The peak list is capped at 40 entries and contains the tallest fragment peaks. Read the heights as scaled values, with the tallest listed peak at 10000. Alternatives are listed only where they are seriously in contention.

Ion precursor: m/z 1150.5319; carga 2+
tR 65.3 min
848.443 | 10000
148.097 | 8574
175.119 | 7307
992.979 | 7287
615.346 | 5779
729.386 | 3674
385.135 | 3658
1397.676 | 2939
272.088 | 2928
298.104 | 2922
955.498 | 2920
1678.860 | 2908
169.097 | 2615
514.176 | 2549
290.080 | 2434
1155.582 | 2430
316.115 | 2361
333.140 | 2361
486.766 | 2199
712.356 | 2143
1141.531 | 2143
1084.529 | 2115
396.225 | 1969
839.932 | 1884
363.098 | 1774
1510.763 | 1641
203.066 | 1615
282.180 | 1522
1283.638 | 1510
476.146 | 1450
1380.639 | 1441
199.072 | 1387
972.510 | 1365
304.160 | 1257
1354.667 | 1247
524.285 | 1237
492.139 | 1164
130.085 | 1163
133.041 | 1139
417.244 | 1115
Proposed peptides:
* [+42.0106]-ASDC[+57.0215]EPALNQAESRNPTLER	0.90
PTMs: acetylation on the N-terminus and carbamidomethylation on C4 | Elemental formula: C92H150N30O37S | Calculated mass: 2299.0499 Da | Matched intensity: 75% | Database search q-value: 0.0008 | Neutral mass: 2299.049 Da
Ion assignments: 133.04 = imm C(cam), 169.10 = PA internal, 175.12 = y1, 203.07 = SD internal, 282.18 = PAL internal, 290.08 = C[+57.0215]E internal, 298.10 = b3-H2O, 304.16 = y2, 316.12 = b3, 363.10 = SDC[+57.0215] internal, 396.23 = PALN internal, 417.24 = y3, 476.15 = b4, 492.14 = SDC[+57.0215]E internal, 524.29 = PALNQ internal, 615.35 = y5, 712.36 = y6-NH3, 729.39 = y6, 839.93 = y15-NH3²⁺, 848.44 = y15²⁺, 955.50 = y8-NH3, 972.51 = y8, 992.98 = y17²⁺, 1084.53 = y9-NH3, 1141.53 = prec-H2O²⁺, 1155.58 = y10-NH3, 1283.64 = y11-NH3, 1397.68 = y12-NH3, 1510.76 = y13-NH3, 1678.86 = y15-NH3

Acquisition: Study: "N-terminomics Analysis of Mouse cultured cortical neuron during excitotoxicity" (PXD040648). The sample comes from Mus musculus. The study asks which neuronal proteins are proteolytically processed during glutamate-induced excitotoxicity, using N-terminomics (TAILS) on cultured mouse cortical neurons. Untreated neurons and neurons treated with 100 µM glutamate, with or without 20 µM calpeptin, for 30 or 240 min were differentially dimethyl-labelled and combined 1:1, in three biological replicates. These runs appear to be fractions of a calpeptin plus glutamate, 240 min, replicate 3 mix. RIPA lysates, acetone precipitation, reduction/alkylation, light/heavy formaldehyde dimethylation, 1:1 mixing, trypsin digestion, polyglycerol-aldehyde negative selection of N-terminal peptides (TAILS), SDB-RPS desalting, fractionation, LC-MS/MS on LTQ-Orbitrap. Sample conditions: strain: C57BL/6; material: primary cortical neurons (embryonic, 7 days in vitro); medium: neurobasal medium with B27; extract: N-terminal peptide enrichment (TAILS); fraction: fraction 1. For digestion, trypsin was used. Instrument used: LTQ Orbitrap. Fragmentation used: HCD.